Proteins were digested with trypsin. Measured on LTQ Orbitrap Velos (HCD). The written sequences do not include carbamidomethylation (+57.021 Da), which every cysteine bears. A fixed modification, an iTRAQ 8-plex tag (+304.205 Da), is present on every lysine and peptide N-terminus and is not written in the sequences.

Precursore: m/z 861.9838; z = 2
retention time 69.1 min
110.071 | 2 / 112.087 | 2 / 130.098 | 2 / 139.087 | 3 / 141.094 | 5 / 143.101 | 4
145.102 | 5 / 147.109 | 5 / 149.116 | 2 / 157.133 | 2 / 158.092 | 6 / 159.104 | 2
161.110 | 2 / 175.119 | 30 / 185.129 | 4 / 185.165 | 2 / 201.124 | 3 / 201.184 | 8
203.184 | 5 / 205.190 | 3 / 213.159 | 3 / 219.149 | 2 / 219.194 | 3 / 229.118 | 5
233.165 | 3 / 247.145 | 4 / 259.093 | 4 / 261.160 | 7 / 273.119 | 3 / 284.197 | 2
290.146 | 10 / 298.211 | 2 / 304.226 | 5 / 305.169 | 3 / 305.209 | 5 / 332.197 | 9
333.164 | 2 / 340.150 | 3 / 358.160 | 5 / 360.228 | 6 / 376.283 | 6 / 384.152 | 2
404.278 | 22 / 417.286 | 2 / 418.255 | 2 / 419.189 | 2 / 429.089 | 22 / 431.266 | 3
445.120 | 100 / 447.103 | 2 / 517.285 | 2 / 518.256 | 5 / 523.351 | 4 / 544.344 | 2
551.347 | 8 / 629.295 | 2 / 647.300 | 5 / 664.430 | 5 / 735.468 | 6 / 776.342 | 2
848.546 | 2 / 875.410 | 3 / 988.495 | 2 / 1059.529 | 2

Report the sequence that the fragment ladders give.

Since the precursor at m/z 861.9838 has charge 2+, its neutral mass is 1721.953 Da.

y ladder, read from the C-terminal end, beginning with water plus a proton (19.018):
y1 175.119: +156.101 = R
y2 290.146: +115.027 = D
y3 419.189: +129.043 = E
y4 518.256: +99.067 = V
y5 647.300: +129.044 = E
y6 776.342: +129.042 = E
y7 875.410: +99.068 = V
y8 988.495: +113.085 = L/I
y9 1059.529: +71.034 = A
From the final y ion to the whole peptide (MH+): 663.43 = a gap that this step does not resolve

Stepping through the b ions from the N-terminus, beginning from a proton (1.007):
b1 404.278: +403.271 = V with the terminal +304.21
b2 551.347: +147.069 = F
b3 664.430: +113.083 = L/I
b4 735.468: +71.038 = A
b5 848.546: +113.078 = L/I

The peptide in the match is VFLALVEEVEDR, at 1721.951 Da by calculation. The steps do not tell L from I, so the letters chosen there are not shown by the ladders.

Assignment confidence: 99%
Identified fragments: 112.09 R-17 immonium | 158.09 y1-17 | 175.12 y1 | 273.12 y2-17 | 284.20 internal-ALV | 290.15 y2 | 298.21 internal-LAL | 305.21 intact tag | 332.20 internal-FLA | 340.15 internal-VEE-18 | 358.16 internal-VEE | 376.28 a1 | 404.28 b1 | 419.19 y3 | 518.26 y4 | 523.35 a2 | 551.35 b2 | 629.30 y5-18 | 647.30 y5 | 664.43 b3 | 735.47 b4 | 776.34 y6 | 848.55 b5 | 875.41 y7 | 988.50 y8 | 1059.53 y9